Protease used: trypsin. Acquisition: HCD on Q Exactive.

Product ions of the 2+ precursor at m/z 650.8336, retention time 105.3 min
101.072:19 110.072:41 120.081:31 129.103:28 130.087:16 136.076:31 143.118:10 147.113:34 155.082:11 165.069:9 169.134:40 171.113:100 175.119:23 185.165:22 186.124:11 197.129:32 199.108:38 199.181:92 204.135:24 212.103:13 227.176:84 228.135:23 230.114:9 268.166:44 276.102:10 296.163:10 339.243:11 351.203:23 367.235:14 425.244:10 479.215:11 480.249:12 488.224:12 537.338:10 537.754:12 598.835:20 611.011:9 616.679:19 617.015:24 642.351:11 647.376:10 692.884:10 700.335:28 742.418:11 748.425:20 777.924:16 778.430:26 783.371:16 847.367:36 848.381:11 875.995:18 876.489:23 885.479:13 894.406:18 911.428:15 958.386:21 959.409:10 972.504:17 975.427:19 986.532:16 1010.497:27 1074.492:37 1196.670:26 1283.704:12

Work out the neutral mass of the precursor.
The calculation (m/z − 1.00728) × 2 returns 1299.653 Da.

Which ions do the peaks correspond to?
* 147.113 = y1 +K
* 204.135 = y2 +G
* 351.203 = y3 +F
* 480.249 = y4 +E
* 700.335 = y6 +GY
* 847.367 = y7 +M(+15.99)
* 975.427 = y8 +Q
* 1074.492 = y9 +V
* 537.754 = y9++
* 227.176 = b2 +LL
* 129.103 = y1-H2O
* 130.087 = y1-NH3
* 186.124 = y2-H2O
* 783.371 = y7-CH4SO
* 911.428 = y8-CH4SO
* 479.215 = y8-H2O++
* 1010.497 = y9-CH4SO
* 537.338 = b5-CH4SO
* 199.181 = a2
* 101.072 = imm. Q
* 120.081 = imm. F
* 136.076 = imm. Y

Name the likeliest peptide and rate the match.
LLVQM(+15.99)GYEFGK
Reliability: 99%

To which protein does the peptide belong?
Zinc finger CCCH-type with G patch domain-containing protein (ZGPAT, A0A8V1A871, Gallus gallus), residues 347 to 357.

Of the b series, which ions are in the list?
b2.

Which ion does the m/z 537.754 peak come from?
The ion observed at m/z 537.754 is y9++. It represents the last 9 residues (VQMGYEFGK), charge 2+.